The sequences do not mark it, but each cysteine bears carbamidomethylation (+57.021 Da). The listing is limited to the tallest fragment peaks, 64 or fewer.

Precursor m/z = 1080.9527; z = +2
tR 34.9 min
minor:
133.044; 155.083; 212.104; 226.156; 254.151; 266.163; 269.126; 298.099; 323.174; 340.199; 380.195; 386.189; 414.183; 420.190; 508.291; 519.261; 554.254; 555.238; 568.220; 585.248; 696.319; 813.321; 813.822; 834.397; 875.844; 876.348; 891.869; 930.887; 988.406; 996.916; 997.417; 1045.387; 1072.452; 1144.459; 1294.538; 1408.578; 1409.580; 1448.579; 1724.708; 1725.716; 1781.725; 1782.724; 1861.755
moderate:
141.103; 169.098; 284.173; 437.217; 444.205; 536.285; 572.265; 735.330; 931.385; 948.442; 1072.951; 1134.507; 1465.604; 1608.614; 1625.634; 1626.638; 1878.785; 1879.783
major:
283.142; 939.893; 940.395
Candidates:
1. PANPGVCGNCGENVYQCHK [0.99]
Calculated mass: 2159.8935 Da
Mass error: -1.2 ppm
Intensity explained: 94%
Backbone bonds with an ion: 15 of 18
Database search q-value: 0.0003
Precursor neutral mass: 2159.891 Da
Specificity: one end was not made by the enzyme
Residues the ladder does not order: P1-A2, G11-E12, H18-K19
Ions assigned:
133.044	imm(C(cam))
141.103	a2
155.083	int PG
169.098	b2
212.104	int NP
254.151	int PGV
266.163	y2-18
269.126	int NPG
283.142	b3
284.173	y2
298.099	int CH
380.195	b4
414.183	int PGVC
420.190	b5-17
437.217	b5
444.205	y3
508.291	a6
519.261	b6-17
536.285	b6
554.254	y4-18
555.238	y4-17
572.265	y4
585.248	int PGVCGN
696.319	b7
735.330	y5
813.321	y13^2
813.822	y13^2+i
834.397	y6
930.887	y16-18^2
931.385	y16-17^2
939.893	y16^2
940.395	y16^2+i
948.442	y7
988.406	y17-17^2
996.916	y17^2
997.417	y17^2+i
1072.452	p-17^2
1072.951	p-17^2+i
1134.507	y9
1294.538	y10
1408.578	y11
1409.580	y11+i
1448.579	y12-17
1465.604	y12
1608.614	y13-17
1625.634	y13
1626.638	y13+i
1724.708	y14
1725.716	y14+i
1781.725	y15
1782.724	y15+i
1861.755	y16-17
1878.785	y16
1879.783	y16+i

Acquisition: The sample was digested using trypsin. Instrument and fragmentation method: Orbitrap Exploris 480, HCD.